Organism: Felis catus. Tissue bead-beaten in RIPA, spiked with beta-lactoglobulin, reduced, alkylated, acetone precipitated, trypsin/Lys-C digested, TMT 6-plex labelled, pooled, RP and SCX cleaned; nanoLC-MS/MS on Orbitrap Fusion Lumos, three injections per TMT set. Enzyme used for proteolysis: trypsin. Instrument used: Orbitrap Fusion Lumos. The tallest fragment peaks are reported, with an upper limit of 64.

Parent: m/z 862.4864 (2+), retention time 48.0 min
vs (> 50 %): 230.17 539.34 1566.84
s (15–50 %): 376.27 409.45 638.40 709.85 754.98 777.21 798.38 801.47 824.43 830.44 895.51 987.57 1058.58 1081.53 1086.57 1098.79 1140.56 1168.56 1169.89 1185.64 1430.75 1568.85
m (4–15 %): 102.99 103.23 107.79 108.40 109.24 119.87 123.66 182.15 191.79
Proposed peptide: [TMT6plex]-KESYSVYVYK[TMT6plex]
Estimated confidence: toss-up
Alternative assignments: K[TMT6plex]ESYSVYVYK[TMT6plex], long shot
Observed mass: 1722.958 Da
Identified fragments (first sequence): cleaved tag = 230.17; y2 = 539.34; b7 = 1086.57; b8 = 1185.64; b5 = 824.43; y4 = 801.47; y3 = 638.40; y1 = 376.27; y6 = 987.57